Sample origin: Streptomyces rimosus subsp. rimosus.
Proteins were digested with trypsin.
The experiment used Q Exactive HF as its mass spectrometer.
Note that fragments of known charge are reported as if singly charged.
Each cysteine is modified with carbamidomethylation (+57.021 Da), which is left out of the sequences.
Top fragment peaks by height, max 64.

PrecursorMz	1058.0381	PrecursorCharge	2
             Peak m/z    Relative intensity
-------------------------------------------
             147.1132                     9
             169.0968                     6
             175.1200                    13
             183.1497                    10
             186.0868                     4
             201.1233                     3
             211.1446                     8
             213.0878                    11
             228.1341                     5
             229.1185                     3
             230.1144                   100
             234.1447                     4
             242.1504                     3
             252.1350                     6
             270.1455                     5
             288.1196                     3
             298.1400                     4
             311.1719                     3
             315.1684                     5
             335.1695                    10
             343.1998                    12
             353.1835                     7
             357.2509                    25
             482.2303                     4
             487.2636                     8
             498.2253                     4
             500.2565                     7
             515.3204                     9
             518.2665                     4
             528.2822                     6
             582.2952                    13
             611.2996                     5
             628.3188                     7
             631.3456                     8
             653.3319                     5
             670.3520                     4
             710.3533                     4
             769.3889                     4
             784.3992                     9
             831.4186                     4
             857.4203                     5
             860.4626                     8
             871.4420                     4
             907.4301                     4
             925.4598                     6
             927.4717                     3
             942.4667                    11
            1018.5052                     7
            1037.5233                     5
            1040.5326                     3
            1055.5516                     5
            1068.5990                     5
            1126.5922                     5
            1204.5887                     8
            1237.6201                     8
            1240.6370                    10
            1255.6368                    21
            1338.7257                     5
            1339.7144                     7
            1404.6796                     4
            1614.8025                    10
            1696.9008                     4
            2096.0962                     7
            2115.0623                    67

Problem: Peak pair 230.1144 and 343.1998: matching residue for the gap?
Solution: Gap: 113.0854 | Match: leucine or isoleucine (L/I) | Residue mass: 113.0841

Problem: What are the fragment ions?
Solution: y2 +PN = 230.1144; y3 +L = 343.1998; y8 = 860.4626; b3 +QSV = 315.1684; b5 +VN = 528.2822; b7 +AA = 670.3520; b9 +GG = 784.3992; b10 +S = 871.4420; b11 +A = 942.4667; b12 +L = 1055.5516; b13 +A = 1126.5922; b14 +E = 1255.6368; y2-NH3 = 213.0878; b3-NH3 = 298.1400; b6-NH3 = 582.2952; b7-NH3 = 653.3319; b8-NH3 = 710.3533; b14-H2O = 1237.6201; PA internal = 169.0968; LP-CO internal = 183.1497; NA internal = 186.0868; LP internal = 211.1446; PAT-H2O internal = 252.1350; PAT internal = 270.1455; PATTF internal = 518.2665; PATTFL internal = 631.3456

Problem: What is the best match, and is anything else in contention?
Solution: QSVVNAAGGSALAEPATTFLPN
P(correct): 99%

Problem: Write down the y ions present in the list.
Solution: y2, y3 and y8.

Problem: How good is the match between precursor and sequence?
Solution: Calculated m/z: 1058.0395; error: -1.3 ppm.